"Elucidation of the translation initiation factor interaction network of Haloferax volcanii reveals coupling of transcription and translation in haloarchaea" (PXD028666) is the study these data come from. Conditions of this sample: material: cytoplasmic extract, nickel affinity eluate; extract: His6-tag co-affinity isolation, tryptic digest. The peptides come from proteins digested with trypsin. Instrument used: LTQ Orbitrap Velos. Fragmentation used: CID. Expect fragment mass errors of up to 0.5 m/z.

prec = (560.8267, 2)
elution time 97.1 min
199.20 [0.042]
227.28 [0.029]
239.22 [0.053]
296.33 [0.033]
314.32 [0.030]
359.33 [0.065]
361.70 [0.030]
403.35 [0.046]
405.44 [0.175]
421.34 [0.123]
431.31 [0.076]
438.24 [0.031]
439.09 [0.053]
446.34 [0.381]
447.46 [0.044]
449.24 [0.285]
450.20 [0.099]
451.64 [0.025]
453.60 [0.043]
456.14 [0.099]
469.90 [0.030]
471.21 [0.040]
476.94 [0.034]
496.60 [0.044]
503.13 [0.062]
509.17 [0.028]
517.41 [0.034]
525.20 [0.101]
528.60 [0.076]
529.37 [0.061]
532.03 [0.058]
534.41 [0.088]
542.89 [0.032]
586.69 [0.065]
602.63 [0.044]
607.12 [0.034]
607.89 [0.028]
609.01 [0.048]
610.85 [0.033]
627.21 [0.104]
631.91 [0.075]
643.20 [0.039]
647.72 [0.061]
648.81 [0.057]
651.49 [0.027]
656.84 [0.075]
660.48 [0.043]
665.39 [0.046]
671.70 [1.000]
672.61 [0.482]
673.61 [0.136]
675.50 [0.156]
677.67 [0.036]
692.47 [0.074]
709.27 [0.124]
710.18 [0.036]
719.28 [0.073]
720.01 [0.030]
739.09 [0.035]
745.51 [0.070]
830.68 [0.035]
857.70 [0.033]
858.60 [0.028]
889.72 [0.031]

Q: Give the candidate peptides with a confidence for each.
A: [Gln->pyro-Glu]-QVTHLLSLAR [0.95]

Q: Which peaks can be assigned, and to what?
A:
mz,ion
446.34,y4+
449.24,b4+
405.44,y7++
675.50,b6+
421.34,a4+
450.20,b4+ iso1
456.14,y8++
534.41,a5+
431.31,b4-H2O+
745.51,b7-NH3+
359.33,y3+
447.46,y4+ iso1

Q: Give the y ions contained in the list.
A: y3, y4, y7 and y8.

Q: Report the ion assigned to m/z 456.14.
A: mz=456.14; ion=y8++; description=the last 8 residues (THLLSLAR), charge 2+